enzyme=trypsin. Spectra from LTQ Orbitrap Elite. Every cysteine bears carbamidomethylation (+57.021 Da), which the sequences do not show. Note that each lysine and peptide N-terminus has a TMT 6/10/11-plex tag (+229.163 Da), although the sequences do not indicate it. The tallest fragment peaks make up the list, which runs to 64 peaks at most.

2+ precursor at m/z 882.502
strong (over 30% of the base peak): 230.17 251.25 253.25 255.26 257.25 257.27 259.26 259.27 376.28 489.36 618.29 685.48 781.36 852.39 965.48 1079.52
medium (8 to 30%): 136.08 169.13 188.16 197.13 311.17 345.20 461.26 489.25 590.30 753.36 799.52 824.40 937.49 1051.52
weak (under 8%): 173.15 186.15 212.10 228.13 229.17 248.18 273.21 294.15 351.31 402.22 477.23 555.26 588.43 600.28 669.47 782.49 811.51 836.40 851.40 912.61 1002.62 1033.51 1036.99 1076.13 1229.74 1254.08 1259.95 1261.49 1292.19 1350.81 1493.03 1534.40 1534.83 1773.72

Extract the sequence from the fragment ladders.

The precursor is at m/z 882.502, its charge is 2+, and its neutral mass is 1762.989 Da.

y ladder (C-terminus first), start = water + proton (19.018):
y1 376.28: +357.26 = K(+229.16)
y2 489.36: +113.08 = L/I
y3 588.43: +99.07 = V
y4 685.48: +97.05 = P
y5 799.52: +114.04 = N
y6 912.61: +113.09 = L/I
Taking the last y ion from MH+ leaves 851.39 = an unassigned stretch

Beginning at a proton (1.007), read the b ions from the N-terminus:
b1 345.20: +344.19 = D with the terminal +229.16
b2 402.22: +57.02 = G
b3 489.25: +87.03 = S
b4 618.29: +129.04 = E
b5 781.36: +163.07 = Y
b6 852.39: +71.03 = A
b7 965.48: +113.09 = L/I
b8 1079.52: +114.04 = N

Peptide match DGSEYAINPVIK; calc. mass 1762.987 Da. The steps do not tell L from I, so the letters chosen there are not shown by the ladders.

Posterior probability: 0.99
Assigned peaks:
- y1, 376.28
- y2, 489.36
- y3, 588.43
- y4, 685.48
- y5, 799.52
- y6, 912.61
- b1, 345.20
- b2, 402.22
- b3, 489.25
- b4, 618.29
- b5, 781.36
- b6, 852.39
- b7, 965.48
- b8, 1079.52
- y5-NH3, 782.49
- b4-H2O, 600.28
- a3, 461.26
- a4, 590.30
- a5, 753.36
- a6, 824.40
- a7, 937.49
- a8, 1051.52
- internal PV-CO, 169.13
- internal PV, 197.13
- internal NP, 212.10
- internal IN, 228.13
- internal NPV, 311.17
- Y immonium, 136.08
- whole tag, 230.17